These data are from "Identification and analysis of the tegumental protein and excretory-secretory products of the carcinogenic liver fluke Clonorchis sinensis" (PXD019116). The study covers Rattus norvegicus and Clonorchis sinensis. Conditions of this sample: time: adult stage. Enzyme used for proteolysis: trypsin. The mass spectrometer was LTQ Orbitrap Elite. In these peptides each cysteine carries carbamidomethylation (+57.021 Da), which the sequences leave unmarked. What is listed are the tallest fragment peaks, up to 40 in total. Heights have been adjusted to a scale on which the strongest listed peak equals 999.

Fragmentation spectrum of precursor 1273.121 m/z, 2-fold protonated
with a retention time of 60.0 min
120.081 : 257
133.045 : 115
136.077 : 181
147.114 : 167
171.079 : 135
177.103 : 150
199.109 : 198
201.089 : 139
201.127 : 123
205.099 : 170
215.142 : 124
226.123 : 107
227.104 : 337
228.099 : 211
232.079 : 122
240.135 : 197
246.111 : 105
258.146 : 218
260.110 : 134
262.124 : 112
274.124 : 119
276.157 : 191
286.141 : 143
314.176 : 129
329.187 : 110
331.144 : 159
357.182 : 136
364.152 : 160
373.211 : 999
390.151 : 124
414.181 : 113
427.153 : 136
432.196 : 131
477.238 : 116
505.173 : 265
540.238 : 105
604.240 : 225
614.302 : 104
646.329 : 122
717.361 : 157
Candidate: STGFGSLAEYIVCSAADVACIPEK (0.80)
Fragment ions: 373.21 [y3] | 227.10 [int. PE] | 120.08 [imm F] | 258.15 [y2-H2O] | 228.10 [b3-H2O] | 199.11 [int. PE-CO] | 276.16 [y2] | 136.08 [imm Y] | 205.10 [int. GF] | 147.11 [y1] | 364.15 [int. AEY] | 331.14 [int. VAC] | 717.36 [y6] | 177.10 [int. GF-CO] | 286.14 [int. ADV] | 201.09 [int. AE] | 171.08 [b2-H2O] | 260.11 [int. VC] | 432.20 [b5-H2O] | 646.33 [y5] | 232.08 [int. AC] | 274.12 [int. CI] | 477.24 [int. LAEY] | 133.05 [imm C(cam)] | 246.11 [b3]